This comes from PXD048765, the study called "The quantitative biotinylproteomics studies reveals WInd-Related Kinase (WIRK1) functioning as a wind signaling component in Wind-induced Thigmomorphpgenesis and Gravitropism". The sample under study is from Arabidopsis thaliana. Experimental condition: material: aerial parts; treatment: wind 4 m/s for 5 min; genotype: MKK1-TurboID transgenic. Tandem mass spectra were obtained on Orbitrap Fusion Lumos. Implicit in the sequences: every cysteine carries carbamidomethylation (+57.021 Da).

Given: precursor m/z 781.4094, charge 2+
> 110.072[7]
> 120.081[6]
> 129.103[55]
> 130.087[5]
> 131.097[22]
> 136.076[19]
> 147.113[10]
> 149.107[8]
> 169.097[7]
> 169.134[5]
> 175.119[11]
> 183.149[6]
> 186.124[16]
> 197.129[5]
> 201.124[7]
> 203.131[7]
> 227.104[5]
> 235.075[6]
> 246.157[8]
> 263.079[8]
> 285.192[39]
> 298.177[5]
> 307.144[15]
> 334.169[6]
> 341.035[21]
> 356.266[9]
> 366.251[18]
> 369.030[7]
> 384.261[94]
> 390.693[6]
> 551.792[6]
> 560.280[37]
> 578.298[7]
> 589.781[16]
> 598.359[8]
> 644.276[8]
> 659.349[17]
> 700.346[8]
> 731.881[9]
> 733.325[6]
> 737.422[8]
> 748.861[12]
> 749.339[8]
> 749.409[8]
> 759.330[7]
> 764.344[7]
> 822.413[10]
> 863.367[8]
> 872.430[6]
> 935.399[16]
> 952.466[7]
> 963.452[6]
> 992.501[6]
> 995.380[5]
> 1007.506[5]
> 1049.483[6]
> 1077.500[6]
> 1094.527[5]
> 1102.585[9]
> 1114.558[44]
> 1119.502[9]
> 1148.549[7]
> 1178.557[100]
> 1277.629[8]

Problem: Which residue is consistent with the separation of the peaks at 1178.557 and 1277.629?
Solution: Observed difference: 99.072. Matching residue: valine (V). Residue mass: 99.068.

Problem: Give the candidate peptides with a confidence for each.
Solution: VGKVPENM(+15.99)LSAICK - 0.99

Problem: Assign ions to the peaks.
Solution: 129.103 is a2, 130.087 is y1-NH3, 147.113 is y1, 169.134 is int VP-CO, 186.124 is int GK, 197.129 is int VP, 201.124 is int LS, 227.104 is int PE, 285.192 is b3, 307.144 is y2, 356.266 is a4, 366.251 is b4-H2O, 384.261 is b4, 578.298 is y5, 589.781 is y10++, 731.881 is y13++, 749.409 is precursor-CH4SO++, 952.466 is y8, 1114.558 is y10-CH4SO, 1178.557 is y10, 1277.629 is y11

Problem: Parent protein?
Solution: Mitogen-activated protein kinase kinase 1 (MKK1, Q94A06), residues 158 to 171.